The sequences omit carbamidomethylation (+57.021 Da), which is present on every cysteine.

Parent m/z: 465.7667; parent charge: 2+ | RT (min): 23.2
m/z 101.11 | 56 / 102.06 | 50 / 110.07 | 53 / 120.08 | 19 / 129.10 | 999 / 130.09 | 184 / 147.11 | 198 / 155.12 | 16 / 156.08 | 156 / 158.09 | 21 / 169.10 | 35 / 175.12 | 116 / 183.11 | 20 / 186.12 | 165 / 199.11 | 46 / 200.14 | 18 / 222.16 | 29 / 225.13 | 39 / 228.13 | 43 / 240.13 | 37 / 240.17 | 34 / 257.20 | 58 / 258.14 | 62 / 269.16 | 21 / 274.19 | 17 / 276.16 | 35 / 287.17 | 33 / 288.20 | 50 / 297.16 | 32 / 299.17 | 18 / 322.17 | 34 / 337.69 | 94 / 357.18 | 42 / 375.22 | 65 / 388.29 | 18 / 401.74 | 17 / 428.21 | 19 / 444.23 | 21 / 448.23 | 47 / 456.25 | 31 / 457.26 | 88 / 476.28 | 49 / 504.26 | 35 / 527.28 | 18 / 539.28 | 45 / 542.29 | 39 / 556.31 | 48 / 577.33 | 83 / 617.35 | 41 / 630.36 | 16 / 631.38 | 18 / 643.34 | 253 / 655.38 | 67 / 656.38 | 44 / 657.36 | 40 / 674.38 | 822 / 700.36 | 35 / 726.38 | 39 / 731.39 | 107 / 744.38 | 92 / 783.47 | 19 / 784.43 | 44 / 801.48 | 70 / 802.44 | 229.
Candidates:
  KANLEVEK (99%)
Formula: C40H71N11O14
Calculated monoisotopic mass: 929.5182 Da
Matched intensity: 46%
Cleavages seen: 7 of 7
Neutral mass: 929.519 Da
Stretches of unproven order: none
Assignments:
y1 +K: 147.11
y2 +E: 276.16
y3 +V: 375.22
y4 +E: 504.26
y5 +L: 617.35
y6 +N: 731.39
y7 +A: 802.44
b2 +KA: 200.14
b5 +NLE: 556.31
b6 +V: 655.38
b7 +E: 784.43
y1-H2O: 129.10
y1-NH3: 130.09
y2-H2O: 258.14
b2-NH3: 183.11
b3-NH3: 297.16
b5-NH3: 539.28
a1: 101.11
prec-NH3^2: 457.26
ANL internal: 299.17
NLE internal: 357.18
ANLE internal: 428.21
immonium E: 102.06

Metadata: Digestion was done with trypsin. Spectrometer: Q Exactive.